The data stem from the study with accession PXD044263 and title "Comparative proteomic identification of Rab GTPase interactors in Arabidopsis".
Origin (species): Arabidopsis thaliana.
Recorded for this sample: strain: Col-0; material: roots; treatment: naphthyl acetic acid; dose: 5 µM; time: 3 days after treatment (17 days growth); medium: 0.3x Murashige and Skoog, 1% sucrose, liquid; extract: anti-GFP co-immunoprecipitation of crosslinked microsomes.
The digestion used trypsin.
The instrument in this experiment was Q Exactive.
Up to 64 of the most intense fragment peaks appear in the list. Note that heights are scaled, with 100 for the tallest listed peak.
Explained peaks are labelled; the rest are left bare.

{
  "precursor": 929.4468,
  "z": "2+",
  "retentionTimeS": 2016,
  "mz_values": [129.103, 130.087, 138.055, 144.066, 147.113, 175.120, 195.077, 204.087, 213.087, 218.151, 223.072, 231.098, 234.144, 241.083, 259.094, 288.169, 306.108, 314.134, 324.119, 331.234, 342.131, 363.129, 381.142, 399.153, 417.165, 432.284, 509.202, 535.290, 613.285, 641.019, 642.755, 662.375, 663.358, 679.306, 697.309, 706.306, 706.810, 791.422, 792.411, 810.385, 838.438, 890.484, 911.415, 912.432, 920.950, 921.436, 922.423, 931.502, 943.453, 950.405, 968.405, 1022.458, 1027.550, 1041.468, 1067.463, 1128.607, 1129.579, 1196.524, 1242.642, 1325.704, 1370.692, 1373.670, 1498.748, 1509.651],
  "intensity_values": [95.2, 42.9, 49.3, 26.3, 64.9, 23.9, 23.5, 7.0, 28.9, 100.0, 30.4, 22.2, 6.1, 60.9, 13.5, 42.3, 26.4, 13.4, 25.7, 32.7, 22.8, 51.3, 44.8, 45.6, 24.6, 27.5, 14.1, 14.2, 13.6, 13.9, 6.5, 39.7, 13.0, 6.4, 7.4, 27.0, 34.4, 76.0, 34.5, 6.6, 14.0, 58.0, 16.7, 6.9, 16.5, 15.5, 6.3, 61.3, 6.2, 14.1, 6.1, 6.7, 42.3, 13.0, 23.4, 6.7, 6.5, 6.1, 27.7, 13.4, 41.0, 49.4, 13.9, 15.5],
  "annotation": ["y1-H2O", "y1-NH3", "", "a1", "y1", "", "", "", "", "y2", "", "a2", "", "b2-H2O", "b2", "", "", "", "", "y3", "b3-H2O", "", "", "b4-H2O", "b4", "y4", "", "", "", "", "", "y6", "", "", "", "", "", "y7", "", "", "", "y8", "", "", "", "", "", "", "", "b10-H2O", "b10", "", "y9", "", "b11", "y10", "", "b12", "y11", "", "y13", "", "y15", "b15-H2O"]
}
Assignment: (ac)-ESTGAGANTHVETETLAK (80%)